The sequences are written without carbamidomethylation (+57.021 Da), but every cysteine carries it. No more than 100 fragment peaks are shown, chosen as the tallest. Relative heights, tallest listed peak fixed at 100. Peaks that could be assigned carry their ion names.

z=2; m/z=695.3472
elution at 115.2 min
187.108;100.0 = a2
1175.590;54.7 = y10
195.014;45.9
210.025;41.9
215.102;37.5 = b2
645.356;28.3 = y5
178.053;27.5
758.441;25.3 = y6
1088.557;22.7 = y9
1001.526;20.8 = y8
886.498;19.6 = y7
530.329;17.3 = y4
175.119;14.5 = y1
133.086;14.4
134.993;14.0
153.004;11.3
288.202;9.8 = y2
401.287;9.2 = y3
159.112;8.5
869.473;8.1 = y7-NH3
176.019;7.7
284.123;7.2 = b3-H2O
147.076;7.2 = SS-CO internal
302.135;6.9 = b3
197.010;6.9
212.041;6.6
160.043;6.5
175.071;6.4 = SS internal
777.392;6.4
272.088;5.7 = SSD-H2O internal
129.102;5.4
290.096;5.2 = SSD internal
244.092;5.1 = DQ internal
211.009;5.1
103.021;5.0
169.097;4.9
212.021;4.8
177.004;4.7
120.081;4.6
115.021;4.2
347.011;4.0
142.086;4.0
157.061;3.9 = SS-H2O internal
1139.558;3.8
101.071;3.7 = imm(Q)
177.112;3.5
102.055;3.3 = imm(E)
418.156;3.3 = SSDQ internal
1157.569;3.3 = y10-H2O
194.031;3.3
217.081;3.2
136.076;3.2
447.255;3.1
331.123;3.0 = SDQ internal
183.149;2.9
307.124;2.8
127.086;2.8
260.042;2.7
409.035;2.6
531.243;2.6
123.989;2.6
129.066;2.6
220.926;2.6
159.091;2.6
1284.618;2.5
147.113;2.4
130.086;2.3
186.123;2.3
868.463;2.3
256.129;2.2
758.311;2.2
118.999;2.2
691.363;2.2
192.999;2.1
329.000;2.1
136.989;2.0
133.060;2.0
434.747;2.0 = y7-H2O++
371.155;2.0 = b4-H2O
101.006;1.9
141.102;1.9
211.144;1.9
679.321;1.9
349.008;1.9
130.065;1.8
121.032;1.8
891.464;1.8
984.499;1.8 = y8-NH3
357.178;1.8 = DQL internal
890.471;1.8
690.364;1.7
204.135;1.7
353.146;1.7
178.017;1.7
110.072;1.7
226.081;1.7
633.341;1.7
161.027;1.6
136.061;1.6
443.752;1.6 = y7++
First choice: DVSSDQLDEILR (0.99)
Elemental formula: C57H96N16O24 | Precursor error: +1.1 ppm | Bond coverage: 10 of 11 | Stretches of unproven order: D1-V2

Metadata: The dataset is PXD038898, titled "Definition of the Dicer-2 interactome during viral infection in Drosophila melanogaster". The sample was sourced from Drosophila melanogaster. Enzyme used for proteolysis: trypsin. Mass spectrometer: Q Exactive.